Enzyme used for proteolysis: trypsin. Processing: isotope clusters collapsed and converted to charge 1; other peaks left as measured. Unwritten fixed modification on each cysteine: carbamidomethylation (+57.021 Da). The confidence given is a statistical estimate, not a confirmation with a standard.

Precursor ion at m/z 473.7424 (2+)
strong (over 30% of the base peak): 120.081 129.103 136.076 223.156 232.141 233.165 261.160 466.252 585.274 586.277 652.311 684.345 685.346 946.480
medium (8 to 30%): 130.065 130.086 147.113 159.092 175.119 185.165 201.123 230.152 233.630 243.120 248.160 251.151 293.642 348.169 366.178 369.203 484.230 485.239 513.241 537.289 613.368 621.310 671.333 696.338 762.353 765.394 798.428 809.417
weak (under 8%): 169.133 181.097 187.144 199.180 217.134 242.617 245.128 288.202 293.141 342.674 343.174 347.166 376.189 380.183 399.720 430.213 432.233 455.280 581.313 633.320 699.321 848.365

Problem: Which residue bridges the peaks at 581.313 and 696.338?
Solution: They sit 115.025 apart, and that matches aspartate (D) (residue mass 115.027).

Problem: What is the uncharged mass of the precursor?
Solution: 945.470 Da, which is the difference m/z − 1.00728 multiplied by 2.

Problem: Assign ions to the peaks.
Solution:
147.113  y1+
248.160  y2+
581.313  y4+
696.338  y5+
809.417  y6+
251.151  b2+
366.178  b3+
513.241  b4+
699.321  b5+
129.103  y1-H2O+
130.086  y1-NH3+
230.152  y2-H2O+
348.169  b3-H2O+
223.156  a2+
671.333  a5+
946.480  precursor+
376.189  int LDF
120.081  immonium F
159.092  immonium W

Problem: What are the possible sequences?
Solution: HLDFWTK [confident]

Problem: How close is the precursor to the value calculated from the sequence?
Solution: By calculation the m/z is 473.7427, which means an error of -0.6 ppm.